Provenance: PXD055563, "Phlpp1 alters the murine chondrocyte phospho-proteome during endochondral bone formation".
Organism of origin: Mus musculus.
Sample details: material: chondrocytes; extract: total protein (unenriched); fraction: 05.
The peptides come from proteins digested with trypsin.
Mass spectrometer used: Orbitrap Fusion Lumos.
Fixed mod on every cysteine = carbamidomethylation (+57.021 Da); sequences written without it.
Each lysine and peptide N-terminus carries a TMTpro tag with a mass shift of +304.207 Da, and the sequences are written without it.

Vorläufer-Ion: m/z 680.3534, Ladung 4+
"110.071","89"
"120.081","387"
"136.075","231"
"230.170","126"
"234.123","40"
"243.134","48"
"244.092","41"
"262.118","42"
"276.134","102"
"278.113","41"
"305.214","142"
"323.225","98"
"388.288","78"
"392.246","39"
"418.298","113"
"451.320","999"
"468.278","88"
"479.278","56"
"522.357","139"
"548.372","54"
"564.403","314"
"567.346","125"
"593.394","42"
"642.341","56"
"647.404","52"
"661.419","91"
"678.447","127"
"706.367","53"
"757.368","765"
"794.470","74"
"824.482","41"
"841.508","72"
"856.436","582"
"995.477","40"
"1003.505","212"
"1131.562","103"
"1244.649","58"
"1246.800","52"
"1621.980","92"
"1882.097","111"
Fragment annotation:
mz,ion
120.081,imm. F
136.075,imm. Y
234.123,internal FN-CO
243.134,internal LE
244.092,internal DGA
262.118,internal FN
276.134,internal FQ
278.113,internal YN
305.214,intact tag
392.246,b1
451.320,y1
479.278,b2
564.403,y2
642.341,b3
661.419,y3-NH3
678.447,y3
757.368,b4
824.482,y4-NH3
841.508,y4
856.436,b5
1003.505,b6
1131.562,b7
1244.649,b8
Best hit: SSYDVFQLEFNDGAYNIK [99%]
Modified residues: only the fixed ones
Elemental formula: C112[13C]14H186N24[15N]4O38
Precursor error: +0.4 ppm
Intensity explained: 76%
Backbone bonds with an ion: 12 of 17
From protein: Fascin (Fscn1, Q61553)
Residues the ladder does not order: E9-A14